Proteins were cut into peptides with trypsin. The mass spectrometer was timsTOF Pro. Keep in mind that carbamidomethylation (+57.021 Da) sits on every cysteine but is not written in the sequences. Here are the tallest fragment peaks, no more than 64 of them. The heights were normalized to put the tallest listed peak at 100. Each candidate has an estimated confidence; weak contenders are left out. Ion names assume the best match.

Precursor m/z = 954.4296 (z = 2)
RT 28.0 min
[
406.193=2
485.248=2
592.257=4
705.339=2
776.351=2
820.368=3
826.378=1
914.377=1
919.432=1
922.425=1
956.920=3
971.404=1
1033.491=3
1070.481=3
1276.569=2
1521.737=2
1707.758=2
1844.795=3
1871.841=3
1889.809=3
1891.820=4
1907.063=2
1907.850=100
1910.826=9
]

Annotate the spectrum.
406.193: y3, 485.248: b5, 592.257: y5, 705.339: y6, 776.351: y13(2+), 820.368: y7, 919.432: y8, 922.425: prec-CH4SO(2+), 971.404: b9-H2O, 1033.491: y9, 1070.481: b10-H2O, 1276.569: y11, 1707.758: y15, 1907.850: prec

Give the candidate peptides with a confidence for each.
- EAGVQM[Oxidation]GWNVDLGECAR, 99%